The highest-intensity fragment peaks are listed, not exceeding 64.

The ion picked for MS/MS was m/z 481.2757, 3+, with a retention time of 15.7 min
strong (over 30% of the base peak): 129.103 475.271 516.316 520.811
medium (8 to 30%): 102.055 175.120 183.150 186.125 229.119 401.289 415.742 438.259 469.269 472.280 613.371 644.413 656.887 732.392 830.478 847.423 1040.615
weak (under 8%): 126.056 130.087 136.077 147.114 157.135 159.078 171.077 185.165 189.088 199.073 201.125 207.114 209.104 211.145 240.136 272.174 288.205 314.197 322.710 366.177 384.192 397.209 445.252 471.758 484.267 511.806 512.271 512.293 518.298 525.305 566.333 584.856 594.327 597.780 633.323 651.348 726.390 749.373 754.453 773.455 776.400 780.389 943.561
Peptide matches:
1) ESGKPLGEKDLLR (confident, 99%)
Chemical formula: C62H108N18O21; Backbone bonds with an ion: 12 of 12; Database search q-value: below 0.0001; Protein match: Ribonuclease R (rnr, A0A4P6HIZ6); Location: 29-41; Residues whose order the peaks leave open: none
Fragment annotation: 175.120 (y1) | 288.205 (y2) | 401.289 (y3) | 516.316 (y4) | 644.413 (y5) | 322.710 (y5 2+) | 773.455 (y6) | 830.478 (y7) | 415.742 (y7 2+) | 943.561 (y8) | 472.280 (y8 2+) | 1040.615 (y9) | 520.811 (y9 2+) | 584.856 (y10 2+) | 613.371 (y11 2+) | 656.887 (y12 2+) | 438.259 (y12 3+) | 314.197 (y5-NH3 2+) | 511.806 (y9-H2O 2+) | 512.293 (y9-NH3 2+) | 199.073 (b2-H2O) | 384.192 (b4-H2O) | 594.327 (b6-H2O) | 651.348 (b7-H2O) | 780.389 (b8-H2O) | 102.055 (a1) | 189.088 (a2) | 475.271 (p-H2O 3+) | 183.150 (PL-CO internal) | 186.125 (GK internal) | 201.125 (DL-CO internal) | 211.145 (PL internal) | 229.119 (DL internal) | 397.209 (PLGE internal) | 525.305 (PLGEK internal)

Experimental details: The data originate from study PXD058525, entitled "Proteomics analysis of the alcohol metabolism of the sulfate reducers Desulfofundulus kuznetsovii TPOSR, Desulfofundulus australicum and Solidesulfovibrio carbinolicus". The sample: material: cells; genotype: wild type; treatment: electron donor: methanol; dose: 20 mM; medium: sulfate basal medium with cobalt and vitamin B12; time: mid-exponential phase. Proteins were proteolysed with trypsin. Instrument = Orbitrap Exploris 480; fragmentation = HCD.